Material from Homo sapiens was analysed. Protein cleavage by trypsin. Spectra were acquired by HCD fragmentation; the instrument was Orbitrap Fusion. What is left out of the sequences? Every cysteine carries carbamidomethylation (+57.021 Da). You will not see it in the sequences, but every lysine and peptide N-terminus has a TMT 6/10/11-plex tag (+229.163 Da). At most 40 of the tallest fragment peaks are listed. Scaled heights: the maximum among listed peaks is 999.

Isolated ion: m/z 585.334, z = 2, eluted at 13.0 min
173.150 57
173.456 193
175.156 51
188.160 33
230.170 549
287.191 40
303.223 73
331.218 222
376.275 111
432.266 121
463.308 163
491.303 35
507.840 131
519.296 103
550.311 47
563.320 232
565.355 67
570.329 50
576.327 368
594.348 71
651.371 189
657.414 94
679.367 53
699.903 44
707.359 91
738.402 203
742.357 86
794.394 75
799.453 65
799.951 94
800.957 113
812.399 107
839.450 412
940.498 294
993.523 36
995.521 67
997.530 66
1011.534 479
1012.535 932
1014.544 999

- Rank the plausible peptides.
  TTSGMSK, probability 99%

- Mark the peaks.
  230.170 is intact tag | 303.223 is a1 | 331.218 is b1 | 376.275 is y1 | 432.266 is b2 | 463.308 is y2 | 491.303 is a3 | 519.296 is b3 | 594.348 is y3 | 651.371 is y4 | 679.367 is a5 | 707.359 is b5 | 738.402 is y5 | 794.394 is b6 | 839.450 is y6

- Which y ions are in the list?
  y1, y2, y3, y4, y5 and y6.

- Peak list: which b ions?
  b1, b2, b3, b5 and b6.